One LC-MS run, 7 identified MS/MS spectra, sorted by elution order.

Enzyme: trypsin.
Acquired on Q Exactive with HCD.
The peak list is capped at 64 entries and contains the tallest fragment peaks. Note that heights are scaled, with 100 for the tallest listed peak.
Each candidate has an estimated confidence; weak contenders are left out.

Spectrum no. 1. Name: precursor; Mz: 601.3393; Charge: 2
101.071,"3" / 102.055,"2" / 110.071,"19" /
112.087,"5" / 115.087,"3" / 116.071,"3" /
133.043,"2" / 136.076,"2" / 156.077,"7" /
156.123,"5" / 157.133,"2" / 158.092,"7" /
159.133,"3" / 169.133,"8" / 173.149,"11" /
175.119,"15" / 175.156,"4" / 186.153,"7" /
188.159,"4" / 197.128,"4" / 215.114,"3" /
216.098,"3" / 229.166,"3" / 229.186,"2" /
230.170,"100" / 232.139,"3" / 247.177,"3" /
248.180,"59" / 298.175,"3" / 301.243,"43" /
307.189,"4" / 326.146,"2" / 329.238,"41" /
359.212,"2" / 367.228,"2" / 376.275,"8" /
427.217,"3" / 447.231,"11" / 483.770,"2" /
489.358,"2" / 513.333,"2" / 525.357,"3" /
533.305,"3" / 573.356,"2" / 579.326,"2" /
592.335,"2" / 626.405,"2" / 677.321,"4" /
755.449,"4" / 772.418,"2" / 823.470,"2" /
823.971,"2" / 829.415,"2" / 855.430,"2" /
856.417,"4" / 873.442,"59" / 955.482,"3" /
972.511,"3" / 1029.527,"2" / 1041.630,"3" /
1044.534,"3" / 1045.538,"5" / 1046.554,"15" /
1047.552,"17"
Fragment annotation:
- imm(Q), 101.071
- imm(E), 102.055
- imm(R-NH3), 112.087
- y1-NH3, 158.092
- y1, 175.119
- y2-NH3, 215.114
- tag ion, 230.170
- y2, 232.139
- int(PVT), 298.175
- a1, 301.243
- b1, 329.238
- int(PVTE), 427.217
- y4, 447.231
- b3, 525.357
- p-H2O^2, 592.335
- b4, 626.405
- y6, 677.321
- b5, 755.449
- y8-H2O, 855.430
- y8-NH3, 856.417
- y8, 873.442
Peptide call: [TMT6plex]-VPVTESQGR
Estimated probability: 0.99
PTMs: a TMT 6/10/11-plex tag on the N-terminus | Error: -2.1 ppm

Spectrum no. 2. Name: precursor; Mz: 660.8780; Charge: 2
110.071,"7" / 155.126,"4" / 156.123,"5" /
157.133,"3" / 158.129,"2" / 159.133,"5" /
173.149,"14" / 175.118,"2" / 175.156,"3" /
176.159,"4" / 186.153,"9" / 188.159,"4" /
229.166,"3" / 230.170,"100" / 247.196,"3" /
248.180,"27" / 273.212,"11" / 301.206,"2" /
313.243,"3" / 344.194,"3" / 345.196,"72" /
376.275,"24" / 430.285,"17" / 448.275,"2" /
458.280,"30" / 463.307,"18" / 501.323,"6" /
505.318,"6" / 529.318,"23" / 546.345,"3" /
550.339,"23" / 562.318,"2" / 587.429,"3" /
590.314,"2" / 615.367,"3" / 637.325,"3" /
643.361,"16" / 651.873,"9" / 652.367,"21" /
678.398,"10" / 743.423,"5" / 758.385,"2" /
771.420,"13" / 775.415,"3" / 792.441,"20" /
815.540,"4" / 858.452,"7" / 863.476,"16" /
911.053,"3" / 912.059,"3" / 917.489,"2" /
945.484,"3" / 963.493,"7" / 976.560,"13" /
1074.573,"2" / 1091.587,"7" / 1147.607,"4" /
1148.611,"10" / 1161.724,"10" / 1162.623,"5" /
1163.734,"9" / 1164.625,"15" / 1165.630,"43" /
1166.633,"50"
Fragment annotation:
- tag ion, 230.170
- b1, 345.196
- y1, 376.275
- a2, 430.285
- b2, 458.280
- y2, 463.307
- a3, 501.323
- b3, 529.318
- y3, 550.339
- a4, 615.367
- b4, 643.361
- p-H2O^2, 651.873
- p-NH3^2, 652.367
- y4, 678.398
- a5, 743.423
- b5, 771.420
- y5-NH3, 775.415
- y5, 792.441
- b6, 858.452
- y6, 863.476
- a7, 917.489
- b7, 945.484
- y7, 976.560
Peptide call: [TMT6plex]-DLANQSSK[TMT6plex]
Estimated probability: 0.99
PTMs: a TMT 6/10/11-plex tag on the N-terminus and a TMT 6/10/11-plex tag on K8 | Error: -2.7 ppm

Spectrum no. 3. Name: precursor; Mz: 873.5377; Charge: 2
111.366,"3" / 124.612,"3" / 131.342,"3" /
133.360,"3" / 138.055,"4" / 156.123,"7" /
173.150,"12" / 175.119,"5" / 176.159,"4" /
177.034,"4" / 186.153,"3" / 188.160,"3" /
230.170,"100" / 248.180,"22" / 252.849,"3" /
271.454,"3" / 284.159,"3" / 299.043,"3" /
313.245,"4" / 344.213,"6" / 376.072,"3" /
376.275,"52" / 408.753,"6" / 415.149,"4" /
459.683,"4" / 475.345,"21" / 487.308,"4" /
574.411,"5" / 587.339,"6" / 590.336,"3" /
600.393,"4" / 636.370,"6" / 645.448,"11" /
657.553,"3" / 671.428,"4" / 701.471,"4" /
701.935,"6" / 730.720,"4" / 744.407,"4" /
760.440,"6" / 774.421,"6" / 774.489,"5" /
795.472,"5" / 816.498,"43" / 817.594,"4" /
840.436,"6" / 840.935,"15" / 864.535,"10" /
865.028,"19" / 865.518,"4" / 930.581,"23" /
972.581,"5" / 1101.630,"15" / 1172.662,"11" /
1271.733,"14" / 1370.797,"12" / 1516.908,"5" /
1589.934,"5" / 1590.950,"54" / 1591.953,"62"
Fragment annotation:
- tag ion, 230.170
- b1, 344.213
- y1, 376.275
- y2, 475.345
- y3, 574.411
- b8^2, 636.370
- y4, 645.448
- b2, 701.471
- y9^2, 701.935
- y5, 774.489
- b3, 816.498
- p-H2O^2, 864.535
- p-NH3^2, 865.028
- y7, 930.581
- b5, 972.581
- b6, 1101.630
- b7, 1172.662
- b8, 1271.733
- b9, 1370.797
Peptide call: [TMT6plex]-NK[TMT6plex]DGVEAVVK[TMT6plex]
Estimated probability: 0.99
PTMs: a TMT 6/10/11-plex tag on the N-terminus, a TMT 6/10/11-plex tag on K2 and a TMT 6/10/11-plex tag on K10 | Error: -2.7 ppm

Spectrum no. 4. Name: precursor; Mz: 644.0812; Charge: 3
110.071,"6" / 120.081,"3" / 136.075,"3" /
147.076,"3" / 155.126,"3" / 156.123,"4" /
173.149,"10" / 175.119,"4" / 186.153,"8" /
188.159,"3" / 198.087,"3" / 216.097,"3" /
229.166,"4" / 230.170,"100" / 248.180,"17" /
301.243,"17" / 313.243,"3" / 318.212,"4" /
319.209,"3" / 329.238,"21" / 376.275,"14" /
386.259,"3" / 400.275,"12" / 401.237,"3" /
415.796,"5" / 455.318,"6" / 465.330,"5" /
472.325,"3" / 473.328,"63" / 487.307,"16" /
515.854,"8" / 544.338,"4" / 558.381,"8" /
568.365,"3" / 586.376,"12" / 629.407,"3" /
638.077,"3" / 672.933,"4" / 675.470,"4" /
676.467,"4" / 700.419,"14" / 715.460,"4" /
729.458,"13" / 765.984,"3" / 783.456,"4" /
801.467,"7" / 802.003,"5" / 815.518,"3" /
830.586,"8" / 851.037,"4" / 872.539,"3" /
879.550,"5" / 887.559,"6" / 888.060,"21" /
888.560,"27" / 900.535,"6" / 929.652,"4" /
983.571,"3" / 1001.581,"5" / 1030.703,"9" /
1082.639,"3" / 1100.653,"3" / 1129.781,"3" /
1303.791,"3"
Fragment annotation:
- int(NT-H2O), 198.087
- int(NT), 216.097
- tag ion, 230.170
- a1, 301.243
- b1, 329.238
- y1, 376.275
- b2, 400.275
- int(TVTV), 401.237
- y3^2, 415.796
- y2-H2O, 455.318
- y4^2, 465.330
- y2, 473.328
- b3, 487.307
- y5^2, 515.854
- a4, 558.381
- b4-H2O, 568.365
- b4, 586.376
- p-H2O^3, 638.077
- y8^2, 672.933
- b5, 700.419
- b10^2, 729.458
- y10^2, 765.984
- b6-H2O, 783.456
- b6, 801.467
- y3, 830.586
- a7, 872.539
- b7, 900.535
- y4, 929.652
- b8-H2O, 983.571
- b8, 1001.581
- y5, 1030.703
- b9-H2O, 1082.639
- b9, 1100.653
Peptide call: [TMT6plex]-VASVNTVTVK[TMT6plex]PK[TMT6plex]
Estimated probability: 0.99
PTMs: a TMT 6/10/11-plex tag on the N-terminus, a TMT 6/10/11-plex tag on K10 and a TMT 6/10/11-plex tag on K12 | Error: -0.7 ppm

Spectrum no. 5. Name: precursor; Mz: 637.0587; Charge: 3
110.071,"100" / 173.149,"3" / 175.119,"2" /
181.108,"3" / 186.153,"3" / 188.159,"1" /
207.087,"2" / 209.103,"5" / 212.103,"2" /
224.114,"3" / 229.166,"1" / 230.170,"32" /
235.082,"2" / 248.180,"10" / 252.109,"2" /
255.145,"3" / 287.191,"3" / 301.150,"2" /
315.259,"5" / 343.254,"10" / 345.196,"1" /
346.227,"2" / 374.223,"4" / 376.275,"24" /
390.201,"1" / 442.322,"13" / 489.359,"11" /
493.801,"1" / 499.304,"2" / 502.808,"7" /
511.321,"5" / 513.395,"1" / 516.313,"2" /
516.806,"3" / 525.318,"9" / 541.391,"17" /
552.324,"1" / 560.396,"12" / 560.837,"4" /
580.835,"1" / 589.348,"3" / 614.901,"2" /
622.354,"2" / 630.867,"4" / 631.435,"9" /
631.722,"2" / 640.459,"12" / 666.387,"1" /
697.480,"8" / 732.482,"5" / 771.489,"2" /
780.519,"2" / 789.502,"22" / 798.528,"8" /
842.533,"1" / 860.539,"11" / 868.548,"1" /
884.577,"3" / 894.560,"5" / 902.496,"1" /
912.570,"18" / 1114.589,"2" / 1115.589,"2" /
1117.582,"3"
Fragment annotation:
- imm(H), 110.071
- int(HA-CO), 181.108
- int(HA), 209.103
- int(NH-CO), 224.114
- tag ion, 230.170
- int(NH), 252.109
- int(AGTA), 301.150
- a1, 315.259
- b1, 343.254
- y1, 376.275
- b2, 442.322
- y2, 489.359
- y8^2, 499.304
- a3, 513.395
- b8-H2O^2, 516.313
- b8-NH3^2, 516.806
- b8^2, 525.318
- b3, 541.391
- b9-NH3^2, 552.324
- y3, 560.396
- b9^2, 560.837
- b10-NH3^2, 580.835
- b10^2, 589.348
- b11-H2O^2, 630.867
- y4, 631.435
- b4, 640.459
- b12-H2O^2, 666.387
- b5, 697.480
- y5, 732.482
- y6-H2O, 771.489
- b6-H2O, 780.519
- y6, 789.502
- b6, 798.528
- y7-H2O, 842.533
- y7, 860.539
- a7, 884.577
- b7-H2O, 894.560
- b7, 912.570
Peptide call: [TMT6plex]-IVVVGTNHAGTAAIK[TMT6plex]
Estimated probability: 0.99
PTMs: a TMT 6/10/11-plex tag on the N-terminus and a TMT 6/10/11-plex tag on K15 | Error: -1.0 ppm

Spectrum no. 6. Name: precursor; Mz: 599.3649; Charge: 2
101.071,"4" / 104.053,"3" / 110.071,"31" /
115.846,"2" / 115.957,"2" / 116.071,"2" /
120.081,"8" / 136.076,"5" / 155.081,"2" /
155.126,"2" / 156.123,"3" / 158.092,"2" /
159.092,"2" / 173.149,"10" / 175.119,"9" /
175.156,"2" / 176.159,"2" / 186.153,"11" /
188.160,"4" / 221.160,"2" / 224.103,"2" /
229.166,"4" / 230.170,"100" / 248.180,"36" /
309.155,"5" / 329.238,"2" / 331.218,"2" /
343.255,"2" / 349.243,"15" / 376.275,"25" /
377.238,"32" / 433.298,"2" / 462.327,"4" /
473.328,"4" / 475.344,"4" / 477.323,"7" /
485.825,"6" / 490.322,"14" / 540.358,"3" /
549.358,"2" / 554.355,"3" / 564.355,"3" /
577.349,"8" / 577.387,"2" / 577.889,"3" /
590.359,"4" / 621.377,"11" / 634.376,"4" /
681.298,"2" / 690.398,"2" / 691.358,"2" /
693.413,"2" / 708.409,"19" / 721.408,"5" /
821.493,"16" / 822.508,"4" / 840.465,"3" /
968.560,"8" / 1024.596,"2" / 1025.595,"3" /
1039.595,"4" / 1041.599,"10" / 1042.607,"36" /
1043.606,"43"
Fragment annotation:
- imm(F), 120.081
- tag ion, 230.170
- a1, 349.243
- y1, 376.275
- b1, 377.238
- a2, 462.327
- y2, 477.323
- b2, 490.322
- a3, 549.358
- y3, 564.355
- b3, 577.349
- p-H2O^2, 590.359
- y4, 621.377
- b4, 634.376
- y5-H2O, 690.398
- a5, 693.413
- y5, 708.409
- b5, 721.408
- y6, 821.493
Peptide call: [TMT6plex]-FLSGSTK[TMT6plex]
Estimated probability: 0.99
PTMs: a TMT 6/10/11-plex tag on the N-terminus and a TMT 6/10/11-plex tag on K7 | Error: -1.5 ppm

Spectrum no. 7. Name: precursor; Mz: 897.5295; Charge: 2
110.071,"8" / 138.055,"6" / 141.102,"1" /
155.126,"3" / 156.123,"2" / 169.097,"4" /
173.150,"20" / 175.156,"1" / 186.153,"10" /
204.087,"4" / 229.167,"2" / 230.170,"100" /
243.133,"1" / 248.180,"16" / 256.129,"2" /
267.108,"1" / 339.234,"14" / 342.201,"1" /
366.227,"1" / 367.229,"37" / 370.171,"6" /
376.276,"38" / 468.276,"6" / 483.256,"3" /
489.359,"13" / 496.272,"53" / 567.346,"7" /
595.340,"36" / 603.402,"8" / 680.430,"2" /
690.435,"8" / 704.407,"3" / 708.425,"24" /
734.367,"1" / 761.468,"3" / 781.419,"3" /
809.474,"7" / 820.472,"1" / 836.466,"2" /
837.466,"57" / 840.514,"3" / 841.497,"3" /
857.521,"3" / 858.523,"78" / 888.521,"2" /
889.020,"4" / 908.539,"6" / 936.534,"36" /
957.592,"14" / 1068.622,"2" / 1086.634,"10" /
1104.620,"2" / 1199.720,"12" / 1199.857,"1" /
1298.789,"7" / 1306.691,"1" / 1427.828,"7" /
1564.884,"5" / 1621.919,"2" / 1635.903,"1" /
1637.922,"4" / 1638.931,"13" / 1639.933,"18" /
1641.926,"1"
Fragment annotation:
- imm(H), 110.071
- int(PA-CO), 141.102
- int(PA), 169.097
- tag ion, 230.170
- int(LE), 243.133
- int(PAS), 256.129
- a1, 339.234
- int(EVL), 342.201
- b1, 367.229
- int(PASN), 370.171
- y1, 376.276
- a2, 468.276
- int(PASNI), 483.256
- y2, 489.359
- b2, 496.272
- a3, 567.346
- b3, 595.340
- y3, 603.402
- a4, 680.430
- y4, 690.435
- b4, 708.425
- y5, 761.468
- a5, 809.474
- b5, 837.466
- y6-H2O, 840.514
- y6-NH3, 841.497
- y6, 858.523
- p-H2O^2, 888.521
- p-NH3^2, 889.020
- a6, 908.539
- b6, 936.534
- y7, 957.592
- y8-H2O, 1068.622
- y8, 1086.634
- b8, 1104.620
- y9, 1199.720
- y10, 1298.789
- y11, 1427.828
Peptide call: [TMT6plex]-HEVLEVPASNIK[TMT6plex]
Estimated probability: 0.99
PTMs: a TMT 6/10/11-plex tag on the N-terminus and a TMT 6/10/11-plex tag on K12 | Error: -0.5 ppm